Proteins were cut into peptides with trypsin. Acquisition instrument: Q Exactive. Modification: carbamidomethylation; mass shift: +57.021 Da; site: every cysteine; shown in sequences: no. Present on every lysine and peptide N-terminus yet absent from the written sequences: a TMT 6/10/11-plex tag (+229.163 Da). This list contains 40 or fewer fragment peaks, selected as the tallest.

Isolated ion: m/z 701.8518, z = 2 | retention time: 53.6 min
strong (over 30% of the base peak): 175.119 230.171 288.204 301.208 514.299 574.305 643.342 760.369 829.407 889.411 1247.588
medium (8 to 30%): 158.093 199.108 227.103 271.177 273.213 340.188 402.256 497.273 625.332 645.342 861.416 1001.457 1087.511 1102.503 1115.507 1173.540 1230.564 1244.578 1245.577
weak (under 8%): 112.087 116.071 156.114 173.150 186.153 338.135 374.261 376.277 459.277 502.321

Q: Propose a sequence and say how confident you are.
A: ATGDADEPELR
Probability correct: 99%
Close rivals: -

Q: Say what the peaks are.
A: 112.09 = imm R-NH3, 158.09 = y1-NH3, 175.12 = y1, 199.11 = internal EP-CO, 227.10 = internal EP, 230.17 = whole tag, 271.18 = y2-NH3, 273.21 = a1, 288.20 = y2, 301.21 = b1, 340.19 = internal PEL, 374.26 = a2, 402.26 = b2, 459.28 = b3, 497.27 = y4-NH3, 514.30 = y4, 574.31 = b4, 625.33 = y5-H2O, 643.34 = y5, 645.34 = b5, 760.37 = b6, 829.41 = y7, 861.42 = a7, 889.41 = b7, 1001.46 = y9, 1087.51 = a9, 1102.50 = y10, 1115.51 = b9